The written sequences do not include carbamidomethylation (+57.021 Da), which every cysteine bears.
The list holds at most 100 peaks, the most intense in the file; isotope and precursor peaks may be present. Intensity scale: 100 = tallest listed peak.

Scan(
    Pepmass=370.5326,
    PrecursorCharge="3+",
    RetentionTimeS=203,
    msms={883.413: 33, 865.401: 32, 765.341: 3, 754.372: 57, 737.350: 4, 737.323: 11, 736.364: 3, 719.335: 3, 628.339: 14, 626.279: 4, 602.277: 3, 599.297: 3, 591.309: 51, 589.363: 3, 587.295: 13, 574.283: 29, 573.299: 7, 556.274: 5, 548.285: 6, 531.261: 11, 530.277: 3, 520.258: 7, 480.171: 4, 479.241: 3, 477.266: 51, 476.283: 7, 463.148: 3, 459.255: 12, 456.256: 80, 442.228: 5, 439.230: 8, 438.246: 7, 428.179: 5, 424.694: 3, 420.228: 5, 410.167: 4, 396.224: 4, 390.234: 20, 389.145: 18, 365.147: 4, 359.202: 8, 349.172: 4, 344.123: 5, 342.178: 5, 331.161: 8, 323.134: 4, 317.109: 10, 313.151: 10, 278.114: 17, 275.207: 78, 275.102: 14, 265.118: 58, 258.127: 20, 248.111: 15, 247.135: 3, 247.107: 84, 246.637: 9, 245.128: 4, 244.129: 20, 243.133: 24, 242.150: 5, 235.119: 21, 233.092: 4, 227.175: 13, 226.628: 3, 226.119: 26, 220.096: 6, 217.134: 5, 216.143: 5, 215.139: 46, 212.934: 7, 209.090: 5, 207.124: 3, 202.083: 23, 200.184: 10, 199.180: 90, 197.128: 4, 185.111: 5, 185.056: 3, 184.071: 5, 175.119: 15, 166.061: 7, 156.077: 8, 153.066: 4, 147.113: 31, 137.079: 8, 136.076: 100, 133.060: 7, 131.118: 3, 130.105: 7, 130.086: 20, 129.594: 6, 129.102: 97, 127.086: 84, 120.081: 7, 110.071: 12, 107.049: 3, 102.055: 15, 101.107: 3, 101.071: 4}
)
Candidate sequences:
1) LLEYDTVTR (prob. 98%)
Formula: C49H80N12O17 | Precursor mass error: -0.4 ppm | Matched intensity: 29% | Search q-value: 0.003 | Observed mass: 1108.576 Da
Annotated peaks: [(136.076, "imm(Y)"), (199.180, "a_2"), (754.372, "y_6"), (591.309, "y_5"), (883.413, "y_7"), (865.401, "y_7-H2O"), (574.283, "y_5-NH3"), (102.055, "imm(E)"), (175.119, "y_1"), (227.175, "b_2"), (459.255, "y_4-NH3"), (200.184, "a_2 isotope"), (137.079, "imm(Y) isotope"), (476.283, "y_4"), (573.299, "y_5-H2O"), (737.350, "y_6-NH3"), (736.364, "y_6-H2O")]

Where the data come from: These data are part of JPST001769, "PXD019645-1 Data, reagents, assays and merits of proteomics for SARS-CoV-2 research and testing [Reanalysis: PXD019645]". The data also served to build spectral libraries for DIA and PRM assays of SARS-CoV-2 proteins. The enzyme used for digestion was trypsin. The measurements were made on Orbitrap Fusion Lumos.